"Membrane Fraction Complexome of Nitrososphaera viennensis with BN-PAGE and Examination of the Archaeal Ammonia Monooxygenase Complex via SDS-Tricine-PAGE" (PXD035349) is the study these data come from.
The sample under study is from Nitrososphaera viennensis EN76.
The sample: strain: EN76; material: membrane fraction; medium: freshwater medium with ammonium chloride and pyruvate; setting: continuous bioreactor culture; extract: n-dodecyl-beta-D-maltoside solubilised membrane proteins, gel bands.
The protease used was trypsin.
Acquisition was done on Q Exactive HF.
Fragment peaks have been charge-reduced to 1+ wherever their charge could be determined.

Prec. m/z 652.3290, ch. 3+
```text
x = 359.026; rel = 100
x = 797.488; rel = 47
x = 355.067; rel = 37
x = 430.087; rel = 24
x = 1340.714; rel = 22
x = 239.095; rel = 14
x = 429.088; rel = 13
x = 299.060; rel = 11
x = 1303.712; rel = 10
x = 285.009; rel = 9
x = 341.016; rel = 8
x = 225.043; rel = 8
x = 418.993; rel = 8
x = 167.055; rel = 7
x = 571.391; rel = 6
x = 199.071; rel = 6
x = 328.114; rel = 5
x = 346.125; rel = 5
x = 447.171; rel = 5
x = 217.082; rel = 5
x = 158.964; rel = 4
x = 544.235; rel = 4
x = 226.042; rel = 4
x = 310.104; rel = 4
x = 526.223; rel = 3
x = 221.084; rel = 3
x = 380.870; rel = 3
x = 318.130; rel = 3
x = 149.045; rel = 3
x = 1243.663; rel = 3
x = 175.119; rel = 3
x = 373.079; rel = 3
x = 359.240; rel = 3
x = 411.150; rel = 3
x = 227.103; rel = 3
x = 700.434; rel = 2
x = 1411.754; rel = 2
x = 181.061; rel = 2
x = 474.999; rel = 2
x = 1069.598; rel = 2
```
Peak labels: y1 +R at 175.12; y3 +LA at 359.24; y5 +LV at 571.39; y6 +E at 700.43; y7 +P at 797.49; y10 +GSQ at 1069.60; y12 +SS at 1243.66; y13 +P at 1340.71; y14 +A at 1411.75; b2 +[Acetyl]-SS at 217.08; b3 +E at 346.13; b4 +T at 447.17; b2-H2O at 199.07; b3-H2O at 328.11; a3 at 318.13; internal PSSGSQ at 544.24
Leading candidate: [Acetyl]-SSETPAPSSGSQPELVLAR, 99%
Mods: acetylation on the N-terminus
Theoretical neutral mass: 1953.9643 Da
Precursor mass error: +0.4 ppm
Explained intensity: 30%
Cleavages seen: 12 of 18
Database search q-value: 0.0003
Protein's organism: Nitrososphaera viennensis